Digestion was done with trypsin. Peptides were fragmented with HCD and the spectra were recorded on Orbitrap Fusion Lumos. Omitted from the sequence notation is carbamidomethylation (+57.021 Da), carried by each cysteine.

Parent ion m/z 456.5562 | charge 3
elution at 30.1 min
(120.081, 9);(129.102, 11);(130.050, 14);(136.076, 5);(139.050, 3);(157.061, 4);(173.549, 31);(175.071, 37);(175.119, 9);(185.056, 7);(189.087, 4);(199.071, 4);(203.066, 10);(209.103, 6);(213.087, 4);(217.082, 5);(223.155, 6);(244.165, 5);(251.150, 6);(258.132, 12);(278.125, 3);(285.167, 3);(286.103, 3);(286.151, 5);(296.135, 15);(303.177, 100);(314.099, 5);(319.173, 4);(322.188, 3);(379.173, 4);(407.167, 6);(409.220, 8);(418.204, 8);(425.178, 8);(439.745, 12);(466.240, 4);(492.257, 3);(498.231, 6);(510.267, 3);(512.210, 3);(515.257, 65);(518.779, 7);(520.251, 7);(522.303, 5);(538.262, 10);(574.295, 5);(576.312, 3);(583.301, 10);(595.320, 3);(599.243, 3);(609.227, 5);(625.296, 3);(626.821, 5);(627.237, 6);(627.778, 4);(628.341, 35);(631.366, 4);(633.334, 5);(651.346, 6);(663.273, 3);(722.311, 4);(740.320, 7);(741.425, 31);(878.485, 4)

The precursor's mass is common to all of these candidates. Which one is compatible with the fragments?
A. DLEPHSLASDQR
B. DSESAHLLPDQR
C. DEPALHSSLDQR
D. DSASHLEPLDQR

Pick B, DSESAHLLPDQR.

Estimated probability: 99%
Explained peaks: y1 +R 175.119, y2 +Q 303.177, y3 +D 418.204, y4 +P 515.257, y4++ 258.132, y5 +L 628.341, y6 +L 741.425, y7 +H 878.485, y7++ 439.745, y9++ +SA 518.779, y10++ +E 583.301, y11++ +S 626.821, b2 +DS 203.066, b6 627.237, b7 +L 740.320, y2-H2O 285.167, y2-NH3 286.151, y4-NH3 498.231, y9-NH3++ 510.267, y10-H2O++ 574.295, b2-H2O 185.056, b3-H2O 314.099, b6-H2O 609.227, b7-H2O 722.311, a2 175.071, a6 599.243, internal-SE-CO 189.087, internal-SE-H2O 199.071, internal-AH 209.103, internal-PD 213.087, internal-SE 217.082, internal-HL-CO 223.155, internal-HL 251.150, internal-SAH-H2O 278.125, internal-SAH 296.135, internal-AHL 322.188, internal-SAHL 409.220, internal-ESAH 425.178